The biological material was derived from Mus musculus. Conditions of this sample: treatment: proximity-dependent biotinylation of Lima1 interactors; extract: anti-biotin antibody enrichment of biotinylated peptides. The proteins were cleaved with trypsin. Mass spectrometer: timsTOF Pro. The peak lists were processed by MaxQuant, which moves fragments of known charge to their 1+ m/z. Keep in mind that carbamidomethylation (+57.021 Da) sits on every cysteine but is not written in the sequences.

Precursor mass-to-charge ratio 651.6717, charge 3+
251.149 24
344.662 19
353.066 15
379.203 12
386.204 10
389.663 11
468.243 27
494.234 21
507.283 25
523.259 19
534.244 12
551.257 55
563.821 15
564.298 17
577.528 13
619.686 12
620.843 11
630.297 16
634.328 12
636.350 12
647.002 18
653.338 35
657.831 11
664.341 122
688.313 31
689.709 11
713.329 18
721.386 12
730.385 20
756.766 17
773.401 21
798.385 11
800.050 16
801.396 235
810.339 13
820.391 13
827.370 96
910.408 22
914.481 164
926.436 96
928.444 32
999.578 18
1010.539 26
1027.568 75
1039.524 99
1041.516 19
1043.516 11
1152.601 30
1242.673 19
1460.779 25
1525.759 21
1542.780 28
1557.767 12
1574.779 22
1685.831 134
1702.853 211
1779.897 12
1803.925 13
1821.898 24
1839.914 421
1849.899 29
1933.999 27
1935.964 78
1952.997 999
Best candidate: IHQDGIHILVNMNGYTK
Reliability: confident
Mods: none | Molecular formula: C86H137N25O25S | Mass error: -0.3 ppm | Explained intensity: 83% | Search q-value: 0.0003 | Protein: UDP-N-acetylglucosamine--peptide N-acetylglucosaminyltransferase 110 kDa subunit (Ogt, Q8CGY8) | Organism: Mus musculus | Measured neutral mass: 1951.993 Da | Order taken from the database: M12-N13, Y15-K17
Peak identities:
251.149 24 b2
344.662 19 ?
353.066 15 ?
379.203 12 b3
386.204 10 ?
389.663 11 ?
468.243 27 y4
494.234 21 b4
507.283 25 ?
523.259 19 a5
534.244 12 ?
551.257 55 b5
563.821 15 b10^2
564.298 17 ?
577.528 13 ?
619.686 12 ?
620.843 11 b11^2
630.297 16 ?
634.328 12 ?
636.350 12 ?
647.002 18 ?
653.338 35 ?
657.831 11 ?
664.341 122 b6
688.313 31 ?
689.709 11 ?
713.329 18 y6
721.386 12 y13-H2O^2
730.385 20 y13^2
756.766 17 ?
773.401 21 a7
798.385 11 ?
800.050 16 ?
801.396 235 b7
810.339 13 y7-NH3
820.391 13 ?
827.370 96 y7
910.408 22 ?
914.481 164 b8
926.436 96 y8
928.444 32 ?
999.578 18 ?
1010.539 26 b9-NH3
1027.568 75 b9
1039.524 99 y9
1041.516 19 ?
1043.516 11 ?
1152.601 30 y10
1242.673 19 ?
1460.779 25 ?
1525.759 21 b14-NH3
1542.780 28 b14
1557.767 12 y14-NH3
1574.779 22 y14
1685.831 134 y15-NH3
1702.853 211 y15
1779.897 12 ?
1803.925 13 ?
1821.898 24 y16-H2O
1839.914 421 y16
1849.899 29 ?
1933.999 27 ?
1935.964 78 ?
1952.997 999 parent